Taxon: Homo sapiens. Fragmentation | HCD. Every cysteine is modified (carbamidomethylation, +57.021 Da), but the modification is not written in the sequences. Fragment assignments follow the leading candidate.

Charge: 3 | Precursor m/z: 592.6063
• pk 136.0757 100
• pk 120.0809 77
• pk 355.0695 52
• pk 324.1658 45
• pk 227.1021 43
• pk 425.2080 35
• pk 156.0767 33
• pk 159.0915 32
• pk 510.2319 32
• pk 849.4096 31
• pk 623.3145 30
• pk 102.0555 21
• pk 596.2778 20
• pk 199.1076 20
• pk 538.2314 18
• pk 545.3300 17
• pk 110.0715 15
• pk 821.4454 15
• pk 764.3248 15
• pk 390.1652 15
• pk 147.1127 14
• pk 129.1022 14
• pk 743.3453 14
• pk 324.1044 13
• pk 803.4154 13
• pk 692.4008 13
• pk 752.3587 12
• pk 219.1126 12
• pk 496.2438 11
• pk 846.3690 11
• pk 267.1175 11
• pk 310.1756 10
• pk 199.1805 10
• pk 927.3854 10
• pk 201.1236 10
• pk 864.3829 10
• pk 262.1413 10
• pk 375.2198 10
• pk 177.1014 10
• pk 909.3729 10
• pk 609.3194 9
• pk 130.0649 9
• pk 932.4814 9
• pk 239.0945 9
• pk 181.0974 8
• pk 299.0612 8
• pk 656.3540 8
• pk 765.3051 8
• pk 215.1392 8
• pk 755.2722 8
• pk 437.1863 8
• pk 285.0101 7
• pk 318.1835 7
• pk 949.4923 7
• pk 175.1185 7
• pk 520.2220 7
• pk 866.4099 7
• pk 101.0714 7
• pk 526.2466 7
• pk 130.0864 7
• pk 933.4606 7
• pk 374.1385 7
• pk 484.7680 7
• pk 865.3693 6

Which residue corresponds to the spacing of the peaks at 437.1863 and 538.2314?
Gap: 101.0451 | Match: threonine (T) | Residue mass: 101.0477

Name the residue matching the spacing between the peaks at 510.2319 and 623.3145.
The gap amounts to 113.0826; the matching residue is leucine or isoleucine (L/I) at residue mass 113.0841.

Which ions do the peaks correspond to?
y1 +H (156.0767); y3 +PA (324.1658); y5 +GE (510.2319); y6 +L (623.3145); y7 +E (752.3587); y8 +P (849.4096); y8^2 (425.2080); b2 +YC (324.1044); b3 +L (437.1863); b4 +T (538.2314); b6 +PE (764.3248); b7 +Y (927.3854); b4-H2O (520.2220); b7-H2O (909.3729); internal PEY (390.1652); internal PELGE (526.2466); imm E (102.0555); imm H (110.0715); imm Y (136.0757)

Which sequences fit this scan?
YCLTPEYPELGEPAH
Estimated confidence: 99%

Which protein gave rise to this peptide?
Calponin-1 (CNN1, P51911), residues 272 to 286.

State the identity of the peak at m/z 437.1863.
The peak at m/z 437.1863 comes from b3, that is, the first 3 residues (YCL), charge 1+.

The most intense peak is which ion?
The ion imm Y accounts for m/z 136.0757: the immonium ion of tyrosine.